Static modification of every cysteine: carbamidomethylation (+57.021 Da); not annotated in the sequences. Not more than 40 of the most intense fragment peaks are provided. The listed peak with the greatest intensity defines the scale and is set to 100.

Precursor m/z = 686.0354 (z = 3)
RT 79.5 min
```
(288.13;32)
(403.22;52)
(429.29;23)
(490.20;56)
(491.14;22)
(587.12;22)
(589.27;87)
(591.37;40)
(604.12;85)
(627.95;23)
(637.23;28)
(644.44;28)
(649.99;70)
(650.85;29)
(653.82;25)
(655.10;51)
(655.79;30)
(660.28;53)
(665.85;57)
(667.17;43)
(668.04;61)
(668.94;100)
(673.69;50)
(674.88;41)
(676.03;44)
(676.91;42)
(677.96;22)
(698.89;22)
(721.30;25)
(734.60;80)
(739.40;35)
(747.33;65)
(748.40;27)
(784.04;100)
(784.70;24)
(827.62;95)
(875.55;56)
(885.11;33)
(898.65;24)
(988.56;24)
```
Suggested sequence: DKVPAEVVTEIQSAVSDLR (0.99)
Modified residues: none | Calculated monoisotopic mass: 2055.0848 Da | Mass error: -0.2 ppm | Cleavages seen: 9 of 18 | Observed mass: 2055.084 Da | Order not fixed by the main ion series: D1-V7, V8-E10, L18-R19
Ions assigned:
* 288.13 = y2 +LR
* 403.22 = y3 +D
* 490.20 = y4 +S
* 589.27 = y5 +V
* 660.28 = y6 +A
* 747.33 = y7 +S
* 875.55 = y8 +Q
* 988.56 = y9 +I
* 739.40 = b7
* 591.37 = b11(2+)
* 655.10 = b12(2+) +Q
* 698.89 = b13(2+) +S
* 734.60 = b14(2+) +A
* 784.04 = b15(2+) +V
* 827.62 = b16(2+) +S
* 885.11 = b17(2+) +D
* 721.30 = b7-H2O
* 491.14 = y4 M+1
* 748.40 = y7 M+1

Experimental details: Proteolysis was carried out with trypsin. Fragmentation by CID. Fragments were measured at unit resolution, so match them within 0.5 m/z.